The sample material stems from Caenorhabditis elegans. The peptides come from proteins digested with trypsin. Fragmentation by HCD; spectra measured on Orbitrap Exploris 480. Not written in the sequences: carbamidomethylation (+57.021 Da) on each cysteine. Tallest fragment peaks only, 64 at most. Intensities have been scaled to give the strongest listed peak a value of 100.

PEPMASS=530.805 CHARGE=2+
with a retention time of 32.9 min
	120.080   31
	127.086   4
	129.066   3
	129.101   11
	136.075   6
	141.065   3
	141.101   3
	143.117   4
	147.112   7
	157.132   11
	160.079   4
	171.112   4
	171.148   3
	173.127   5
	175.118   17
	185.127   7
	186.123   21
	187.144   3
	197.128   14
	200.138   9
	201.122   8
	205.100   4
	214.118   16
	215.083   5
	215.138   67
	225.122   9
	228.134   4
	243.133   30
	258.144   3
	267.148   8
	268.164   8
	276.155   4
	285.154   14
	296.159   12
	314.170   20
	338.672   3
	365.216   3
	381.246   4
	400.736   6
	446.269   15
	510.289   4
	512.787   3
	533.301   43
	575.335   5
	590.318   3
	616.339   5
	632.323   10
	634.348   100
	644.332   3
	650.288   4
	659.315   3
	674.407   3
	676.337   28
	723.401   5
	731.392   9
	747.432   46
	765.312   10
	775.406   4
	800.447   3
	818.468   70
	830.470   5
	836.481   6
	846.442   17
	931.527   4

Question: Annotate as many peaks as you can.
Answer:
y6	634.348
y8	818.468
a2	215.138
y7	747.432
y5	533.301
b2	243.133
b3	314.170
y1	175.118
y4	446.269
b3-H2O	296.159
LA-CO internal	157.132
b2-H2O	225.122
LA internal	185.127
y8-H2O 2+	400.736
y6-H2O	616.339
b5-H2O	510.289
y7-H2O 2+	365.216

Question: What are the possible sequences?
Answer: ELALTSGTIR, probability 99%

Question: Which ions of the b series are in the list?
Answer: b2 and b3.

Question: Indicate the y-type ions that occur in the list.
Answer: y1, y4, y5, y6, y7 and y8.